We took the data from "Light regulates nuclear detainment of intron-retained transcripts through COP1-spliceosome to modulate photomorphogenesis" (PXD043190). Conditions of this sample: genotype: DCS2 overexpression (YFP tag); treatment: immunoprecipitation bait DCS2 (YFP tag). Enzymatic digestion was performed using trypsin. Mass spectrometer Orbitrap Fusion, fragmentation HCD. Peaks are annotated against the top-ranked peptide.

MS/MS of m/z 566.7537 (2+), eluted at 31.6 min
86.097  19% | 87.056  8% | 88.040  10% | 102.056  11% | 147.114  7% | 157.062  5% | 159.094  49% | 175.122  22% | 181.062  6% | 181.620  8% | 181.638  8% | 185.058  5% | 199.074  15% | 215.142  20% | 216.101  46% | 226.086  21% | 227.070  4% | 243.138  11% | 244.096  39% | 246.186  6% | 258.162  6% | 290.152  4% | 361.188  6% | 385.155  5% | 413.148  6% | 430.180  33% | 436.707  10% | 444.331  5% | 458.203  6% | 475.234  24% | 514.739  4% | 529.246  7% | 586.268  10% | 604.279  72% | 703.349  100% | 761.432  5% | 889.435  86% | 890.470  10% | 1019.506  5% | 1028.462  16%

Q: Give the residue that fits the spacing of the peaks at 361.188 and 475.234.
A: The step is 114.046; asparagine (N) has residue mass 114.043 and matches it.

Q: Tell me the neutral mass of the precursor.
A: From (m/z − 1.00728) × 2 we get 1131.493 Da.

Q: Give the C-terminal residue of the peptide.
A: The residue is arginine (R).

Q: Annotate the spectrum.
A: 175.122 -> y1+ +R, 290.152 -> y2+ +D, 361.188 -> y3+ +A, 475.234 -> y4+ +N, 604.279 -> y5+ +E, 703.349 -> y6+ +V, 889.435 -> y7+ +W, 244.096 -> b2+ +NE, 430.180 -> b3+ +W, 529.246 -> b4+ +V, 458.203 -> y4-NH3+, 586.268 -> y5-H2O+, 436.707 -> y7-NH3++, 226.086 -> b2-H2O+, 227.070 -> b2-NH3+, 413.148 -> b3-NH3+, 87.056 -> a1+, 216.101 -> a2+, 88.040 -> D immonium, 102.056 -> E immonium, 159.094 -> W immonium

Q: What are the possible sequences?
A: {"NEWVENADR": "confident"}

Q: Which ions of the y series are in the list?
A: y1, y2, y3, y4, y5, y6 and y7.